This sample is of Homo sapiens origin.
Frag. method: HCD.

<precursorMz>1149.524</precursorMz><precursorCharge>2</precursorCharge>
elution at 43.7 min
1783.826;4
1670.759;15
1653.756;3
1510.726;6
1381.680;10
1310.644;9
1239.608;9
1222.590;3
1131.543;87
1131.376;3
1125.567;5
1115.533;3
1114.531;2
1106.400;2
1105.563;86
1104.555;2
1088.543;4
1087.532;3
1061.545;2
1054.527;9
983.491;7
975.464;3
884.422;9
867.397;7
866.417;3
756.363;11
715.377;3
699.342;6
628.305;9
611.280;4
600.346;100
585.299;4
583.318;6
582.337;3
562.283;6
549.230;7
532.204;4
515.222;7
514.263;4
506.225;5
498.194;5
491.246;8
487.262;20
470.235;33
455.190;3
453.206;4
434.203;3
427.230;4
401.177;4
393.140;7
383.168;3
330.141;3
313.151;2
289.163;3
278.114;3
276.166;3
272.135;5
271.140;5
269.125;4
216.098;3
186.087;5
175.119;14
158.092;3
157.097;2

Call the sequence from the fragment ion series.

Precursor m/z 1149.524, charge 2+, neutral mass 2297.033 Da.

y ladder from the C-terminus, baseline water + proton = 19.018:
y 491.246: +472.228 = a gap of unknown composition
y 562.283: +71.037 = A
y 699.342: +137.059 = H
y 756.363: +57.021 = G
y 884.422: +128.059 = Q
y 983.491: +99.069 = V
y 1054.527: +71.036 = A
y 1125.567: +71.040 = A
y 1239.608: +114.041 = N
y 1310.644: +71.036 = A
y 1381.680: +71.036 = A
y 1510.726: +129.046 = E
y 1670.759: +160.033 = C(+57.02)
y 1783.826: +113.067 = L/I
Beyond the last y ion, up to the whole peptide (MH+): 514.21 = a gap of unknown composition

The b ladder begins at 1.007 (a proton) and is read from the N-terminus:
b2 186.087: +185.080 = a gap that could be A + N, or G + Q
b4 401.177: +215.090 = a gap that could be N + T, or Q + S
b5 515.222: +114.045 = N
b6 628.305: +113.083 = L/I

What the steps support is {185.080}{215.090}NLC[Carbamidomethyl]EAANAAVQGHA{472.228}; they leave the rest open. Each L may be isoleucine.

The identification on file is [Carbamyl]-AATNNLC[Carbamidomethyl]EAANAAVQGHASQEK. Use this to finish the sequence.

- [Carbamyl]-AA: calculated 185.080, observed 185.080
- TN: calculated 215.091, observed 215.090
- SQEK: calculated 472.228, observed 472.228
Peptide mass: 2297.045 Da (calculated).

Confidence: high, 90%
Fragment assignments: 491.246 = y4, 562.283 = y5 +A, 699.342 = y6 +H, 756.363 = y7 +G, 884.422 = y8 +Q, 983.491 = y9 +V, 1054.527 = y10 +A, 1125.567 = y11 +A, 1239.608 = y12 +N, 1310.644 = y13 +A, 1381.680 = y14 +A, 1510.726 = y15 +E, 1670.759 = y16 +C[Carbamidomethyl], 1783.826 = y17 +L, 186.087 = b2 +[Carbamyl]-AA, 401.177 = b4 +TN, 515.222 = b5 +N, 628.305 = b6 +L, 866.417 = y8-H2O, 867.397 = y8-NH3, 1222.590 = y12-NH3, 269.125 = b3-H2O, 383.168 = b4-H2O, 498.194 = b5-NH3, 611.280 = b6-NH3, 158.092 = a2, 330.141 = int. TNN